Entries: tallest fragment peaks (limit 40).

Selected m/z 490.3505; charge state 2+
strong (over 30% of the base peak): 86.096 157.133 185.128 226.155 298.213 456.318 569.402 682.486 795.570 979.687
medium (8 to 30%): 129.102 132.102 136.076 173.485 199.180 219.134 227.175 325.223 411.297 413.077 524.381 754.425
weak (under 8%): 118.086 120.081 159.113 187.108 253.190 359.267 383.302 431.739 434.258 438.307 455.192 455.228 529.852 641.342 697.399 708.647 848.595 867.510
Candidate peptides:
1. ALLIIPKVL (prob. 0.99)
Modified residues: none; Chemical formula: C49H90N10O10; Calculated monoisotopic mass: 978.6841 Da; Matched intensity: 78%; Bond coverage: 6 of 8; Precursor neutral mass: 978.686 Da; Order not shown by the fragments: A1-L2, K7-V8
Fragment matches:
86.096 → immonium L/I
132.102 → y1
157.133 → a2
185.128 → b2
199.180 → internal LL-CO
226.155 → internal PK
227.175 → internal LL
298.213 → b3
325.223 → internal PKV
359.267 → y3
383.302 → a4
411.297 → b4
438.307 → y4-H2O
456.318 → y4
524.381 → b5
569.402 → y5
682.486 → y6
795.570 → y7
848.595 → b8
979.687 → precursor

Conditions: The sample originates from Homo sapiens. Sample conditions: run type: fraction series; strain: SK-N-MC expressing HLA-A*02:01; material: cells; health: Ewing sarcoma; treatment: untreated; extract: HLA class I peptides (bb7.2 immunoprecipitation); fraction: 10. The peptides under study were measured in the absence of a protease digestion step. Note that the instrument was Orbitrap Fusion.